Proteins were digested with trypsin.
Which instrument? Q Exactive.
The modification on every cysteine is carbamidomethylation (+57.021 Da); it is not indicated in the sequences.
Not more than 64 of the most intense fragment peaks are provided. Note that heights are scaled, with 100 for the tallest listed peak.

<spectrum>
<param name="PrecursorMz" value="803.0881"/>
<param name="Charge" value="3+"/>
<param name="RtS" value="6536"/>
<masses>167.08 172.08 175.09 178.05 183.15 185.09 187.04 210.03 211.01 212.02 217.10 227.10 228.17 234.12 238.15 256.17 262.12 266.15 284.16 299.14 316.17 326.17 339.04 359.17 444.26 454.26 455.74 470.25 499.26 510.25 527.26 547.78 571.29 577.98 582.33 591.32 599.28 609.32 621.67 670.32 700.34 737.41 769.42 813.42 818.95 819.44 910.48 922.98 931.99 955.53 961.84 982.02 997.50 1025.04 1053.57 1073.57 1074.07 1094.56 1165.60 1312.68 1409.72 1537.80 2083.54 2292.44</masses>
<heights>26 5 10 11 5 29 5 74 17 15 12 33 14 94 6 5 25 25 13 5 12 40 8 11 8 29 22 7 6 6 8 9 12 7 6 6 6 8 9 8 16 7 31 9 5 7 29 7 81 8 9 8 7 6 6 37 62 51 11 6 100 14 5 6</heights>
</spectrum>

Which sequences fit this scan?
NFPSVPEVKPFAPSPIETAHSR
Certainty: secure, 99%

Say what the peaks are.
* 470.25 = y(4)
* 571.29 = y(5) +T
* 700.34 = y(6) +E
* 813.42 = y(7) +I
* 910.48 = y(8) +P
* 455.74 = y(8)^2+
* 997.50 = y(9) +S
* 499.26 = y(9)^2+
* 1094.56 = y(10) +P
* 547.78 = y(10)^2+
* 1165.60 = y(11) +A
* 1312.68 = y(12) +F
* 1409.72 = y(13) +P
* 1537.80 = y(14) +K
* 818.95 = y(15)^2+ +V
* 931.99 = y(17)^2+ +PE
* 1025.04 = y(19)^2+ +SV
* 1073.57 = y(20)^2+ +P
* 262.12 = b(2) +NF
* 359.17 = b(3) +P
* 922.98 = y(17)-18^2+
* 527.26 = b(5)-18
* 234.12 = a(2)
* 167.08 = PS-18 internal
* 185.09 = PS internal
* 227.10 = PE internal
* 228.17 = VK internal
* 266.15 = PSV-18 internal
* 284.16 = PSV internal
* 316.17 = PFA internal
* 326.17 = VPE internal
* 454.26 = PEVK internal
* 510.25 = PSVPE internal
* 609.32 = PSVPEV internal

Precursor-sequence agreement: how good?
The expected m/z is 803.0850, making the error +3.9 ppm.

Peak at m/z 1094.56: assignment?
At m/z 1094.56 the ion is y(10), which denotes the last 10 residues (PSPIETAHSR), charge 1+.